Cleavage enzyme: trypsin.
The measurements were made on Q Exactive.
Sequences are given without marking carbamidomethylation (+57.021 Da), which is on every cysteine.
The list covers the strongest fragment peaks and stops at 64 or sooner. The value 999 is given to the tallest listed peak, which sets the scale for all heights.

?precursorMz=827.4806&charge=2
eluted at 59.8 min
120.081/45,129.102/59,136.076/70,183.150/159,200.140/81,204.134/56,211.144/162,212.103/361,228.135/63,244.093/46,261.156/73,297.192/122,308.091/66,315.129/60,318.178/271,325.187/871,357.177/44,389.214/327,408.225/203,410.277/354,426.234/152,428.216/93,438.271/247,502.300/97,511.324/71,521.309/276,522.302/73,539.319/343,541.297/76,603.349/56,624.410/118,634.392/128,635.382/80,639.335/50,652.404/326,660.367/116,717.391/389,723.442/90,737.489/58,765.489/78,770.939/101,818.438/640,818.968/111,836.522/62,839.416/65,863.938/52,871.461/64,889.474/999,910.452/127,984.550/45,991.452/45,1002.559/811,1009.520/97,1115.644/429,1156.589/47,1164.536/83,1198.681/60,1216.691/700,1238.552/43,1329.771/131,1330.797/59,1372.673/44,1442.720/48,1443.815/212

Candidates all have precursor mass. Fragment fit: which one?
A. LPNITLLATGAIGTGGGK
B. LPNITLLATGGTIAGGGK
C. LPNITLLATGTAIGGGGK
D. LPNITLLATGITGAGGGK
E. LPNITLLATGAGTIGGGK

Best fit: B
b and y ions that find a matching peak: 20 for A, 23 for B, 20 for C, 21 for D and 20 for E.

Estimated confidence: 0.99
Fragment ions:
m/z 129.10: y(1)-18
m/z 183.15: a(2)
m/z 200.14: NI-28 internal
m/z 204.13: y(2)
m/z 211.14: b(2)
m/z 212.10: PN internal
m/z 228.14: NI internal
m/z 261.16: y(3)
m/z 297.19: a(3)
m/z 318.18: y(4)
m/z 325.19: b(3)
m/z 389.21: y(5)
m/z 410.28: a(4)
m/z 426.23: PNIT internal
m/z 438.27: b(4)
m/z 502.30: y(6)
m/z 511.32: a(5)
m/z 521.31: b(5)-18
m/z 539.32: b(5)
m/z 603.35: y(7)
m/z 624.41: a(6)
m/z 634.39: b(6)-18
m/z 635.38: b(6)-17
m/z 652.40: b(6)
m/z 660.37: y(8)
m/z 717.39: y(9)
m/z 737.49: a(7)
m/z 765.49: b(7)
m/z 770.94: y(17)^2
m/z 818.44: y(10)
m/z 818.97: parent-17^2
m/z 836.52: b(8)
m/z 871.46: y(11)-18
m/z 889.47: y(11)
m/z 984.55: y(12)-18
m/z 1002.56: y(12)
m/z 1115.64: y(13)
m/z 1198.68: y(14)-18
m/z 1216.69: y(14)
m/z 1329.77: y(15)
m/z 1443.82: y(16)